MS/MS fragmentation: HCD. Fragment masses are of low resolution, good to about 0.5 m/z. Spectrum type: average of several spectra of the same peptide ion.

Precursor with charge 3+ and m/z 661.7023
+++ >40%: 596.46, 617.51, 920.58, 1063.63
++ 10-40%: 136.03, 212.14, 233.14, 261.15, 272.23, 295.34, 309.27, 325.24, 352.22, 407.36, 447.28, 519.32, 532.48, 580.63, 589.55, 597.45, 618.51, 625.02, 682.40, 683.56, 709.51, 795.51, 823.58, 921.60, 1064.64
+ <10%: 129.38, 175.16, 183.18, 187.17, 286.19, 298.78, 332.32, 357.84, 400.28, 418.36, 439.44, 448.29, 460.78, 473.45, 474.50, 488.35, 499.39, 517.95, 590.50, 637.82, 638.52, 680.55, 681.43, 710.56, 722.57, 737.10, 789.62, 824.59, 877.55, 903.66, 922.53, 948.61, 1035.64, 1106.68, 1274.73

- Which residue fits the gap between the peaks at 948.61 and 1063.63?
  The distance between the peaks is 115.02, which fits the residue mass of aspartate (D), 115.03.

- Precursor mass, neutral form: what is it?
  Neutral mass: 1982.085 Da; formula: (m/z − 1.00728) × 3.

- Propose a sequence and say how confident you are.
  RIHPLPYADPNLPVQPR
Conf.: 99%

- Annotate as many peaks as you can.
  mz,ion
175.16,y1+
272.23,y2+
298.78,y5++
309.27,b5++
357.84,b6++
400.28,y3+
407.36,b3+
439.44,b7++
460.78,y8++
499.39,y4+
532.48,b9++
589.55,a5+
596.46,y5+
597.45,y5+ isotope
617.51,b5+
618.51,b5+ isotope
637.82,b11++
709.51,y6+
710.56,y6+ isotope
823.58,y7+
824.59,y7+ isotope
877.55,b7+
920.58,y8+
921.60,y8+ isotope
948.61,b8+
1035.64,y9+
1063.63,b9+
1064.64,b9+ isotope
1106.68,y10+
1274.73,b11+

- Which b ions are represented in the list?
  b3, b5, b6, b7, b8, b9 and b11.

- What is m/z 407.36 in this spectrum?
  m/z 407.36 is assigned as b3+, that is, the first 3 residues (RIH), charge 1+.

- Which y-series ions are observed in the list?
  y1, y2, y3, y4, y5, y6, y7, y8, y9 and y10.